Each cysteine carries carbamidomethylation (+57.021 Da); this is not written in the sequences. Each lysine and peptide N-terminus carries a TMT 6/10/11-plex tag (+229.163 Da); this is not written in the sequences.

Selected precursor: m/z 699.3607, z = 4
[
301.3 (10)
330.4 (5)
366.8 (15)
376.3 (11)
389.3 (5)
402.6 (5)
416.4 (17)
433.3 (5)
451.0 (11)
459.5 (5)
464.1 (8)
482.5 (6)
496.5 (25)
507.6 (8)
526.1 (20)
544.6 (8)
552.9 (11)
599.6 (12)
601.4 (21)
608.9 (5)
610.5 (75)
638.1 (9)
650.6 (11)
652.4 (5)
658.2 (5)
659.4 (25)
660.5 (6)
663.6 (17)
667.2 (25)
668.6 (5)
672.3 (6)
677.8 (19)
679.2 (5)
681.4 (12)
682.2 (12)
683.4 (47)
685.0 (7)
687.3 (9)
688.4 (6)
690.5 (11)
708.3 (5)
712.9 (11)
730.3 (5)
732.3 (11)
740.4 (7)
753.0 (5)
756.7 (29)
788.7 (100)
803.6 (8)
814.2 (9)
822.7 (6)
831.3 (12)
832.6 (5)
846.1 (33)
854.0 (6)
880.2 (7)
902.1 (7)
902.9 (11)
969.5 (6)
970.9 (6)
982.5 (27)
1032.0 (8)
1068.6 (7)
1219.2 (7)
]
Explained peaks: 376.3 is y1, 433.3 is y2, 659.4 is y4, 330.4 is y4 2+, 730.3 is y5, 544.6 is y6 2+, 608.9 is y7 2+, 788.7 is y10 2+, 526.1 is y10 3+, 846.1 is y11 2+, 902.9 is y12 2+, 982.5 is y13 2+, 1032.0 is y14 2+, 464.1 is b2, 601.4 is b3, 732.3 is b4, 366.8 is b4 2+, 831.3 is b5, 416.4 is b5 2+, 496.5 is b6 2+, 552.9 is b7 2+, 610.5 is b8 2+, 1068.6 is b14 2+, 712.9 is b14 3+, 301.3 is b1 or b3 2+, 660.5 is y4 13C
Interpretation: AYHMVCLDPDM(ox)EKAPEGK
Conf.: confident, 99%
Could also be: none
Elemental formula: C113[13C]12H199N26[15N]3O36S3
Monoisotopic mass: 2793.4108 Da
Bond coverage: 13 of 17
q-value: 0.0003
Protein match: Chromodomain-helicase-DNA-binding protein 4 (CHD4, Q14839)
Taxon: Homo sapiens
Precursor neutral mass: 2793.414 Da

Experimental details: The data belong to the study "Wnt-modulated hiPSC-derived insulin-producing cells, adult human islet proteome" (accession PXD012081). The material is from Homo sapiens. Sample details: run type: fraction series; material: hiPSC-derived pancreatic endocrine cells and adult pancreatic islets (mixed in TMT pool); extract: basic pH reversed-phase peptide fraction. Digest: trypsin. Fragment spectra were generated by CID and measured on Orbitrap Fusion. The fragment scans are low resolution (about ±0.5 m/z).